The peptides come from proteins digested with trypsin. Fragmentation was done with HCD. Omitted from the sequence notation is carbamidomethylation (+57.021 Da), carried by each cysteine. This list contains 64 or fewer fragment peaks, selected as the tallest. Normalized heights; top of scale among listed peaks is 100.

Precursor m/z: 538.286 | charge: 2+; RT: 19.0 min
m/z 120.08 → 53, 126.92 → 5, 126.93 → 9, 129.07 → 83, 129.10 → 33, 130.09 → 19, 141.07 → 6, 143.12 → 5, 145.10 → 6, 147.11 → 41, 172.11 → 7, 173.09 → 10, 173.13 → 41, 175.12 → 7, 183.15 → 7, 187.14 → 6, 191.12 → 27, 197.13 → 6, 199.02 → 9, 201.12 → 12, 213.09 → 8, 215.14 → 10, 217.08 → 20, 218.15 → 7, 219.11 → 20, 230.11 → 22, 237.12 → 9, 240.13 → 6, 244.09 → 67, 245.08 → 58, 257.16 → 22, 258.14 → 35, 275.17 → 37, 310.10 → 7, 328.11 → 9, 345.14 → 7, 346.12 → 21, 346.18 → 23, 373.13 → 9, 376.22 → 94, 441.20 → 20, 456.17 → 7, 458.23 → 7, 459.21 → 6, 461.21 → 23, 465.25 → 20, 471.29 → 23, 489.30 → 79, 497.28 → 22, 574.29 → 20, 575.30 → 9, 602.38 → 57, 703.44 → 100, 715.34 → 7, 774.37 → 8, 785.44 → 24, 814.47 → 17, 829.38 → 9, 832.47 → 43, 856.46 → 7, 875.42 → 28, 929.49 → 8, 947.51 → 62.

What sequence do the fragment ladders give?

The precursor is at m/z 538.286, its charge is 2+, and its neutral mass is 1074.557 Da.

The y series is read from the C-terminus and starts from water plus a proton (19.018):
y1 147.11: +128.09 = K
y2 275.17: +128.06 = Q
y3 376.22: +101.05 = T
y4 489.30: +113.08 = L/I
y5 602.38: +113.08 = L/I
y6 703.44: +101.06 = T
y7 832.47: +129.03 = E
y8 947.51: +115.04 = D
From: last y ion; to: whole peptide (MH+); difference: 128.05 = perhaps Q, or A + G (order unknown)

Start at 1.007 (a proton) and follow the b series from the N-terminus:
b ion 129.07: +128.06 = perhaps Q, or A + G (order unknown)
b ion 244.09: +115.02 = D
b ion 373.13: +129.04 = E

That gives <gap 128.06>DETLLTQK; these steps do not settle the rest. Each L may be isoleucine.

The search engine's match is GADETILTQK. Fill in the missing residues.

GA weighs 128.059, for the gap of 128.06.
The peptide's calculated mass is 1074.556 Da.

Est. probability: 99%
Identified fragments:
ion	m/z
b2+	129.07
y1-H2O+	129.10
y1-NH3+	130.09
y1+	147.11
int. TI-CO	187.14
int. TI-H2O	197.13
int. TI	215.14
int. DE-CO	217.08
int. TQ	230.11
b3+	244.09
int. DE	245.08
y2-H2O+	257.16
y2-NH3+	258.14
y2+	275.17
int. DET-H2O	328.11
a4+	345.14
int. DET	346.12
b4+	373.13
y3+	376.22
b5-H2O+	456.17
int. DETI	459.21
y8-H2O++	465.25
y4-H2O+	471.29
y4+	489.30
y5+	602.38
y6+	703.44
y7-H2O+	814.47
y7+	832.47
y8-H2O+	929.49
y8+	947.51